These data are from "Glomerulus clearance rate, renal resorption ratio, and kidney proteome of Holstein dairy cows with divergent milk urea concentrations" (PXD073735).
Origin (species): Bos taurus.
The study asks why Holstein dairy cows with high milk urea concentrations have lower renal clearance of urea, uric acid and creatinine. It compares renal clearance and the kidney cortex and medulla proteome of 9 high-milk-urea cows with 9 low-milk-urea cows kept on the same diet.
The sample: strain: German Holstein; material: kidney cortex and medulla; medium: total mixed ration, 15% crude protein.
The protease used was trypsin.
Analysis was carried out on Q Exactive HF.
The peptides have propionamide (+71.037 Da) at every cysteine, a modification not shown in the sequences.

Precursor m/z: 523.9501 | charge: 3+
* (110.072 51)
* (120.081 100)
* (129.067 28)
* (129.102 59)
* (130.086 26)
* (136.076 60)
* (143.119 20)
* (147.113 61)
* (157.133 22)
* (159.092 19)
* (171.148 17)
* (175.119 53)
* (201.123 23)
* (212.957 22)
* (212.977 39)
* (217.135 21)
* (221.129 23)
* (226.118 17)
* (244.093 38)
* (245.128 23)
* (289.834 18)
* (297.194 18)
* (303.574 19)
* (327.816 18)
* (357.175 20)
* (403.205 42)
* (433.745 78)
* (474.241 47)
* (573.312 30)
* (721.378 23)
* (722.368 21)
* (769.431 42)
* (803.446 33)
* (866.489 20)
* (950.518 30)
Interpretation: GADILAYPPVVAGGNR
Confidence in the match: 0.99
Mods: none; Theoretical neutral mass: 1568.8311 Da; Error: -1.7 ppm; Bond coverage: 9 of 15; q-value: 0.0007; Protein match: Xaa-Pro aminopeptidase 3 (XPNPEP3, A0AAA9SIA3); Residues: 294-309
Matched peaks: 129.067 b2 | 136.076 imm. Y | 175.119 y1 | 244.093 b3 | 357.175 b4 | 403.205 y4 | 433.745 y9^2+ | 474.241 y5 | 573.312 y6 | 769.431 y8 | 866.489 y9